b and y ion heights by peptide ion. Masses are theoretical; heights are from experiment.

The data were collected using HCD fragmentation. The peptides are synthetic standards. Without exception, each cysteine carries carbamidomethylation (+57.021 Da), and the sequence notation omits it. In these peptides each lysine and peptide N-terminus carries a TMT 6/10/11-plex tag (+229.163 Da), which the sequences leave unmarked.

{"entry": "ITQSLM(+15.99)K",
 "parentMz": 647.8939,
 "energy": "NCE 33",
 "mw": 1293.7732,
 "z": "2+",
 "mz": [343.254, 376.276, 444.302, 523.311, 572.361, 636.395, 723.427, 772.477, 851.486, 919.512, 952.534],
 "h": [1.00, 0.41, 0.31, 0.12, 0.28, 0.07, 0.16, 0.19, 0.08, 0.07, 0.27],
 "label": ["b1", "y1", "b2", "y2", "b3", "y3", "y4", "b5", "y5", "b6", "y6"]}

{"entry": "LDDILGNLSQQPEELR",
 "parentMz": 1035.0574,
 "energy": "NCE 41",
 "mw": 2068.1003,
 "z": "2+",
 "mz": [175.119, 288.203, 343.254, 417.246, 458.281, 573.308, 643.341, 686.392, 799.476, 856.498, 899.458, 970.541, 986.490, 1083.625, 1099.574, 1170.657, 1213.617, 1270.639, 1383.723, 1496.807, 1611.834],
 "h": [0.25, 0.22, 0.12, 0.08, 0.28, 1.00, 0.13, 0.22, 0.09, 0.10, 0.02, 0.13, 0.03, 0.03, 0.02, 0.01, 0.01, 0.04, 0.03, 0.04, 0.02],
 "label": ["y1", "y2", "b1", "y3", "b2", "b3", "y5", "b4", "b5", "b6", "y7", "b7", "y8", "b8", "y9", "b9", "y10", "y11", "y12", "y13", "y14"]}

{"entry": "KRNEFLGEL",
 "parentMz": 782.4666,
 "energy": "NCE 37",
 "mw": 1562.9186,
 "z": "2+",
 "mz": [132.102, 493.811, 567.345, 587.428, 623.887, 652.398, 716.919, 986.615, 1133.683],
 "h": [0.05, 0.96, 0.53, 0.10, 0.40, 0.39, 1.00, 0.06, 0.06],
 "label": ["y1", "b4(2+)", "b5(2+)", "b1", "b6(2+)", "b7(2+)", "b8(2+)", "b4", "b5"]}

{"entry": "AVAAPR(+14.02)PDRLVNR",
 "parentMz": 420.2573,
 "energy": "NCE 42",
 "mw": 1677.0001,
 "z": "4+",
 "mz": [145.085, 175.119, 289.162, 301.207, 329.211, 386.725, 388.230, 393.238, 400.276, 435.251, 459.941, 471.313, 501.314, 511.303, 520.310, 542.350, 639.873],
 "h": [0.04, 0.46, 0.18, 0.64, 0.28, 0.02, 0.30, 0.08, 0.97, 0.31, 0.04, 1.00, 0.22, 0.24, 0.04, 0.33, 0.04],
 "label": ["y2(2+)", "y1", "y2", "b1", "y5(2+)", "y6(2+)", "y3", "b9(3+)", "b2", "y7(2+)", "y12(3+)", "b3", "y4", "b8(2+)", "y8(2+)", "b4", "y11(2+)"]}

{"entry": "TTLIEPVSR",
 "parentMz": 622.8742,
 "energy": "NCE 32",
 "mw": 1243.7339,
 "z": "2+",
 "mz": [175.119, 262.151, 331.218, 432.266, 458.272, 545.350, 587.315, 658.434, 700.399, 787.476, 813.483, 884.529, 914.531, 983.597, 1070.630],
 "h": [0.28, 0.04, 0.17, 0.13, 0.80, 0.30, 0.09, 0.35, 0.13, 1.00, 0.11, 0.04, 0.29, 0.14, 0.11],
 "label": ["y1", "y2", "b1", "b2", "y4", "b3", "y5", "b4", "y6", "b5", "y7", "b6", "y8", "b7", "b8"]}

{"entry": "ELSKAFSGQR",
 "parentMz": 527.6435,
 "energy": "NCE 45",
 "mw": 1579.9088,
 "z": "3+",
 "mz": [175.119, 303.178, 359.213, 360.199, 447.231, 458.797, 472.297, 494.316, 511.801, 555.317, 559.329, 567.850, 594.299, 611.366, 611.859, 639.877, 665.337, 703.906, 1022.594, 1109.626],
 "h": [1.00, 0.08, 0.75, 0.17, 0.23, 0.61, 0.31, 0.57, 0.04, 0.10, 0.24, 0.20, 0.18, 0.14, 0.25, 0.09, 0.26, 0.13, 0.03, 0.05],
 "label": ["y1", "y2", "b1", "y3", "y4", "b4(2+)", "b2", "b5(2+)", "y7(2+)", "y8(2+)", "b3", "b6(2+)", "y5", "b7(2+)", "y9(2+)", "b8(2+)", "y6", "b9(2+)", "y7", "y8"]}

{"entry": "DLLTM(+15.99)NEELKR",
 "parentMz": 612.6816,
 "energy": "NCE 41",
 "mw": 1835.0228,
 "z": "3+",
 "mz": [175.119, 266.692, 323.234, 345.197, 387.755, 452.277, 458.281, 509.298, 532.377, 571.365, 645.461, 672.413, 774.503, 819.448, 831.463, 903.546, 1017.589],
 "h": [0.84, 0.03, 0.31, 0.95, 0.36, 0.07, 1.00, 0.16, 0.05, 0.85, 0.08, 0.50, 0.07, 0.03, 0.03, 0.07, 0.11],
 "label": ["y1", "y2(2+)", "y3(2+)", "b1", "y4(2+)", "y5(2+)", "b2", "y6(2+)", "y2", "b3", "y3", "b4", "y4", "b5", "b10(2+)", "y5", "y6"]}